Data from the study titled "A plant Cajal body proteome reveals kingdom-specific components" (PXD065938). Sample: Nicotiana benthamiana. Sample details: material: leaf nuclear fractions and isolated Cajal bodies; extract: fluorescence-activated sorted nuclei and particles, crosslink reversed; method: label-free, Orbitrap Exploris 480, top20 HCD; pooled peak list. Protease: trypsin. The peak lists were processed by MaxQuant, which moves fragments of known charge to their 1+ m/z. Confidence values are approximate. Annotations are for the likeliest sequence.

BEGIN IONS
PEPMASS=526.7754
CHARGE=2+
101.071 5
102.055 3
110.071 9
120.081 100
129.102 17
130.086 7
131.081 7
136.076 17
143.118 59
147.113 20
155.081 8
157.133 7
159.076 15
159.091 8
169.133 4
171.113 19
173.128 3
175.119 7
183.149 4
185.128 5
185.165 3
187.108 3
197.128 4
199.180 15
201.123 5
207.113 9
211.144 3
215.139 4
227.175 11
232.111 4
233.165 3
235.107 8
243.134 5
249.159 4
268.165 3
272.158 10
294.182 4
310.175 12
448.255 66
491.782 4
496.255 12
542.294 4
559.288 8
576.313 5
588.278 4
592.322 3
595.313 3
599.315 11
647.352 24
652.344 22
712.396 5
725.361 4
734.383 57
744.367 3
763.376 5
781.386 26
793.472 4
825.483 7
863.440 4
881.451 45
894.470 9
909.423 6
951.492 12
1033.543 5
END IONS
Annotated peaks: 102.06 [imm. E] | 129.10 [y1-H2O] | 130.09 [y1-NH3] | 131.08 [a2] | 136.08 [imm. Y] | 147.11 [y1] | 159.08 [b2] | 159.09 [imm. W] | 272.16 [b3] | 310.18 [y2] | 496.26 [y3] | 652.34 [y5] | 725.36 [b7-H2O] | 763.38 [y6-H2O] | 781.39 [y6] | 894.47 [y7] | 951.49 [y8]
Candidate: TGLEGVWYK (prob. 0.99)
Molecular formula: C50H73N11O14; Monoisotopic mass: 1051.5338 Da; Matched intensity: 26%; Observed mass: 1051.536 Da; Residues the ladder does not order: G5-V6